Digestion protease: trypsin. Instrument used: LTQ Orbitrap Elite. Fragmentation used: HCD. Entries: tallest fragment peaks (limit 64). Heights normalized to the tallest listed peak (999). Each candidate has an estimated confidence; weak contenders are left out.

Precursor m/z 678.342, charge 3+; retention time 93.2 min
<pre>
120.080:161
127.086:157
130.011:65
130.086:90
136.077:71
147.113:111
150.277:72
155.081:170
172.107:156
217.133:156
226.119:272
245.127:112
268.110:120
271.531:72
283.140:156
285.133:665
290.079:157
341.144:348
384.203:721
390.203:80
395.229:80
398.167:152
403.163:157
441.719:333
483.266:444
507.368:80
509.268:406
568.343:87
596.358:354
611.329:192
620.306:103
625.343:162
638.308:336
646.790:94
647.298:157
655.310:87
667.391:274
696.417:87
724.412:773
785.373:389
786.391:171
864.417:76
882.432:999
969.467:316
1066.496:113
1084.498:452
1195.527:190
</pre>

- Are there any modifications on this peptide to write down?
  Nope.

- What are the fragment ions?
  imm F at 120.080, internal GP-CO at 127.086, y1-NH3 at 130.086, y1 at 147.113, internal GP at 155.081, internal PF-CO at 217.133, internal PQ at 226.119, internal PF at 245.127, internal GPQ at 283.140, b2 at 285.133, internal PQD at 341.144, b3 at 384.203, y3 at 395.229, internal GPQD at 398.167, y8^2 at 441.719, b4 at 483.266, y5 at 509.268, b5 at 596.358, y6-H2O at 620.306, y6 at 638.308, y12-NH3^2 at 646.790, y12^2 at 655.310, b6 at 667.391, a7 at 696.417, b7 at 724.412, y7 at 785.373, y8-H2O at 864.417, y8 at 882.432, y9 at 969.467, y10-H2O at 1066.496, y10 at 1084.498, y11-NH3 at 1195.527

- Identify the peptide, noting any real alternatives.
  FHVVIAGPQDSPFEGGTFK
Probability correct: 99%
Close rivals: none

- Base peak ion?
  At m/z 882.432: y8, corresponding to the last 8 residues (PFEGGTFK), charge 1+.